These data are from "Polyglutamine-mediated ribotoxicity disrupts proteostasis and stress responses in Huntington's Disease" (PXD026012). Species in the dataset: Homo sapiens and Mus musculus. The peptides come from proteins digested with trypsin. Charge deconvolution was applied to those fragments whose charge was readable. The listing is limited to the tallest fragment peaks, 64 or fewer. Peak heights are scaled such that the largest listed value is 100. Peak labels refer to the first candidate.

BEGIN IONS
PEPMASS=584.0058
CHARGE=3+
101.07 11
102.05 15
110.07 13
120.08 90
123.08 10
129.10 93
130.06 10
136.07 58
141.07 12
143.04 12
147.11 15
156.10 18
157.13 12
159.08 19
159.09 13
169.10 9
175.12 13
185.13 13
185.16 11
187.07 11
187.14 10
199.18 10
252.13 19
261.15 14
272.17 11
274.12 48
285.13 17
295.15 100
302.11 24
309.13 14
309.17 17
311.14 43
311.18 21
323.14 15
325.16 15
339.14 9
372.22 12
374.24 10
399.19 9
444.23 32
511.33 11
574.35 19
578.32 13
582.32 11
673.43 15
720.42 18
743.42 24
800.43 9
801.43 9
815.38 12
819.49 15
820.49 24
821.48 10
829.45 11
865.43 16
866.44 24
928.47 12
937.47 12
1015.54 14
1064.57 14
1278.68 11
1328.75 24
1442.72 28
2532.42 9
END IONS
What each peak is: 129.10: y1-H2O, 120.08: immonium F, 820.49: y6, 574.35: y4, 147.11: y1, 673.43: y5, 261.15: y2, 101.07: immonium Q, 511.33: b4, 374.24: y3
Top hit: LRQIFNGTFVK(+72.02)LNK
Probability correct: 75%